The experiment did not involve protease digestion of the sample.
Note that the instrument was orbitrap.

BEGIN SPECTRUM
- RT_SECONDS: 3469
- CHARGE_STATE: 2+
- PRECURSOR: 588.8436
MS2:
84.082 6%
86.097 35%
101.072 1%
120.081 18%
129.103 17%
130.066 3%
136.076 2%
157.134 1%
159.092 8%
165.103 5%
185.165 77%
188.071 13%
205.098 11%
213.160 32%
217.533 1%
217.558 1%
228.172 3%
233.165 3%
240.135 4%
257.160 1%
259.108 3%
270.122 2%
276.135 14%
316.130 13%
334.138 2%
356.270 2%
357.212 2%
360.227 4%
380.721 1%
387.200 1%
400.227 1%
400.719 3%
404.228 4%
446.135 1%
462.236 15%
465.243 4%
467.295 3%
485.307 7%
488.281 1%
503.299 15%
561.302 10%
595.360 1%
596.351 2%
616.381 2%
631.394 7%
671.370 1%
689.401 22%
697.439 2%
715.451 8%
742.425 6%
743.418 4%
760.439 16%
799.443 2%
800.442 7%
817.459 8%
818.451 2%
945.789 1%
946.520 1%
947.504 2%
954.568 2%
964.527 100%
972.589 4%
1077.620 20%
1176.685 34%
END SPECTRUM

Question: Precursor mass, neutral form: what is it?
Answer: From (m/z − 1.00728) × 2 we get 1175.673 Da.

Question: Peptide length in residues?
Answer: 9 amino acid residues.

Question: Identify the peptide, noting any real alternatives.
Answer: VIFQKVKEW
Reliability: confident, 99%
Also possible: -

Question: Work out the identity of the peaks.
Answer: y1 = 205.098, y2 = 334.138, y3 = 462.236, y4 = 561.302, y5 = 689.401, y6 = 817.459, y7 = 964.527, y8 = 1077.620, b2 = 213.160, b3 = 360.227, b4 = 488.281, b5 = 616.381, b6 = 715.451, b8 = 972.589, y2-H2O = 316.130, y6-H2O = 799.443, y6-NH3 = 800.442, y6-H2O 2+ = 400.227, y6-NH3 2+ = 400.719, y7-H2O = 946.520, y7-NH3 = 947.504, b6-H2O = 697.439, b8-H2O = 954.568, a2 = 185.165, precursor = 1176.685, int KV = 228.172, int QK = 257.160, int FQ = 276.135, int VKE = 357.212, int FQK = 404.228, int KVKE = 485.307, int FQKV = 503.299, Imm-K-NH3 = 84.082, Imm-L/I = 86.097, Imm-Q = 101.072, Imm-F = 120.081, Imm-W = 159.092

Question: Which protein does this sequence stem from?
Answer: E3 ubiquitin-protein ligase MARCHF6 (MARCHF6, O60337), residues 705 to 713.

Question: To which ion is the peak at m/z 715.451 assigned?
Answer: m/z 715.451 = b6; the first 6 residues (VIFQKV), charge 1+.

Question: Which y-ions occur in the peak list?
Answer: y1, y2, y3, y4, y5, y6, y7 and y8.

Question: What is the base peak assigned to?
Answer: It is y7 at m/z 964.527: the last 7 residues (FQKVKEW), charge 1+.